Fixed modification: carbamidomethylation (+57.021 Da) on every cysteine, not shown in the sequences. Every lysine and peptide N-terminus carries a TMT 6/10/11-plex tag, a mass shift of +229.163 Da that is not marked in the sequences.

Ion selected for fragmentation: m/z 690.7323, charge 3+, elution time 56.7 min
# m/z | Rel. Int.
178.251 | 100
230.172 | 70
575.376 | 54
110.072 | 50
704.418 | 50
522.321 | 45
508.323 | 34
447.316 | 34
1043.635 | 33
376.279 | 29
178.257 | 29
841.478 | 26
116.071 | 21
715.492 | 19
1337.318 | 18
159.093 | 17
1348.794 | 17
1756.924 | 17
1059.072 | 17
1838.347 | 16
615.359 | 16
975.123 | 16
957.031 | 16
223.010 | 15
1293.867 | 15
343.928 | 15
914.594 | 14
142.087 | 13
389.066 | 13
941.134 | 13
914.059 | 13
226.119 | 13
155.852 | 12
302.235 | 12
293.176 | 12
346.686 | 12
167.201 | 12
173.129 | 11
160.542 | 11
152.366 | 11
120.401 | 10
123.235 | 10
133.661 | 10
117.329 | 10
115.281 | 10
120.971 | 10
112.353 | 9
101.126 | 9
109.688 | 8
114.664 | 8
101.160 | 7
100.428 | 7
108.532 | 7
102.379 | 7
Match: GKAQAEWHEQAK
Est. probability: 0.99
Precursor mass error: +6.0 ppm
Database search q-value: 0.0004
Protein: Major membrane immunogen, membrane-anchored lipoprotein (Dhaf_1503, B8FP30)
Species: Desulfitobacterium hafniense
Stretches of unproven order: G1-A3, Q4-A5
Ions assigned: imm. H at 110.07, imm. W at 159.09, intact tag at 230.17, y1 at 376.28, y2 at 447.32, b6^2 at 522.32, y3 at 575.38, b7^2 at 615.36, y4 at 704.42, b3 at 715.49, y5 at 841.48, b5 at 914.59, b6 at 1043.64

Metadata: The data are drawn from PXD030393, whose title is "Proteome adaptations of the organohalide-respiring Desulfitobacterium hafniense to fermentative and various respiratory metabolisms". Source species: Desulfitobacterium hafniense DCB-2. Sample conditions: strain: DCB-2; material: cells; extract: OFF-Gel peptide fraction; fraction: 09. For digestion, trypsin was used. Recorded with HCD fragmentation (instrument: Orbitrap Fusion Lumos).